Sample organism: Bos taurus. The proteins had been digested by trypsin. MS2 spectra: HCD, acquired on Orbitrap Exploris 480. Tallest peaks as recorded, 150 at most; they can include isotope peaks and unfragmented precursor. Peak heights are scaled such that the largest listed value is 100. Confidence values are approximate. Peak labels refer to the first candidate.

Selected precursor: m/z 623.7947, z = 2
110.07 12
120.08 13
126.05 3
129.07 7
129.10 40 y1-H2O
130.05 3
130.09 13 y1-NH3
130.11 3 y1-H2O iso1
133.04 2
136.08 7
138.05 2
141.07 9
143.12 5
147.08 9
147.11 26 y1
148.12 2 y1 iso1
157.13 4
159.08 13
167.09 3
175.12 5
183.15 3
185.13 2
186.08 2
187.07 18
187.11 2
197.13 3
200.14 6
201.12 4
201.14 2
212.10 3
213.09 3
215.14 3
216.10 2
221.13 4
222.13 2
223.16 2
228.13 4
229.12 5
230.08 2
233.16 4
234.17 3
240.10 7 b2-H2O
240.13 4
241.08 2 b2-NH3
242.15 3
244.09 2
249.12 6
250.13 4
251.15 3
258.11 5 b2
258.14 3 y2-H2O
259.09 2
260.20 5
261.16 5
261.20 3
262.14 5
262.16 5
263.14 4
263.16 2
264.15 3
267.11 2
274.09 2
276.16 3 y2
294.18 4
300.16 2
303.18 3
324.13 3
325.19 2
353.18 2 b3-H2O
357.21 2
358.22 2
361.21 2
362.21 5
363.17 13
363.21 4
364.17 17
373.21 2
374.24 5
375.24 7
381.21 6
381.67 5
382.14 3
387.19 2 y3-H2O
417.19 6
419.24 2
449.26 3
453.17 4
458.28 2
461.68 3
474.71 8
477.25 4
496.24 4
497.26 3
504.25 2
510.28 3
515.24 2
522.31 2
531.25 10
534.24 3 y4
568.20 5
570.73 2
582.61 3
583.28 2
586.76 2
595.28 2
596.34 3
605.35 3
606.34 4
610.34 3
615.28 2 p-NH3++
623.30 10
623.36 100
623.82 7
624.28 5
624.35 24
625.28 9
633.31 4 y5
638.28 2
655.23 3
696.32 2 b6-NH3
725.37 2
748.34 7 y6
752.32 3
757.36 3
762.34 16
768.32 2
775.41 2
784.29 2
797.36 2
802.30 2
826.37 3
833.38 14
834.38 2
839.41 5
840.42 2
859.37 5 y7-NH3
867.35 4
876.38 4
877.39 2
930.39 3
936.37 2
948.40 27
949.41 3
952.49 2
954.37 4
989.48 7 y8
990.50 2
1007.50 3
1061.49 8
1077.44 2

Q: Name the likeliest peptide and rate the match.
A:
* EQLQDVEEEK: 0.99

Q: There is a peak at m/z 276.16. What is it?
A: The peak at m/z 276.16 comes from y2, that is, the last 2 residues (EK), charge 1+.

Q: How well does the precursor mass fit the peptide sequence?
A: Calc. m/z 623.7935, error +1.9 ppm.